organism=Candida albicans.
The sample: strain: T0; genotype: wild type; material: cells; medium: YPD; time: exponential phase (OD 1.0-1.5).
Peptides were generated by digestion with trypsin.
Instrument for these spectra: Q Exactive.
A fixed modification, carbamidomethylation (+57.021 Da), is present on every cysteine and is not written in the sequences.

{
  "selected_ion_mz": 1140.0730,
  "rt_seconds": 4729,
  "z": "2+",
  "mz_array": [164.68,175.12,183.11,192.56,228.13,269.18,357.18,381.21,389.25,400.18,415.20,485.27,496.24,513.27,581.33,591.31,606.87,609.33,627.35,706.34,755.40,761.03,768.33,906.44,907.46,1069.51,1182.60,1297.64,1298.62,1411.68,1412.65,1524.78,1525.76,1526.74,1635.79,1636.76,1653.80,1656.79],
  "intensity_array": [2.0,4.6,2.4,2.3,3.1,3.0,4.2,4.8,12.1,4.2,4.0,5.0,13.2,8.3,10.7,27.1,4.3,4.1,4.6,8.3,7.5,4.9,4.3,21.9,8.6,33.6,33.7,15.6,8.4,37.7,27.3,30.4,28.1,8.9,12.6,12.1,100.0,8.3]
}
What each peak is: 175.12 y1 +R | 389.25 y3 +TL | 591.31 y5 +SD | 706.34 y6 +D | 906.44 y8 +SI | 1069.51 y9 +Y | 1182.60 y10 +L | 1297.64 y11 +D | 1411.68 y12 +N | 1524.78 y13 +I | 1653.80 y14 +E | 513.27 b5 | 755.40 b7 +IE | 1635.79 y14-H2O | 1636.76 y14-NH3 | 381.21 b4-H2O | 496.24 b5-NH3 | 609.33 b6-NH3 | 485.27 a5 | 228.13 int. NI | 357.18 int. ENI | 400.18 int. GVEN
Call: LGVENIEINDLYSIDSDTLR - 99%
Calculated mass: 2278.1329 Da; Bond coverage: 12 of 19; Species: Candida albicans; Stretches of unproven order: L1-N5, S13-I14, S16-D17, T18-L19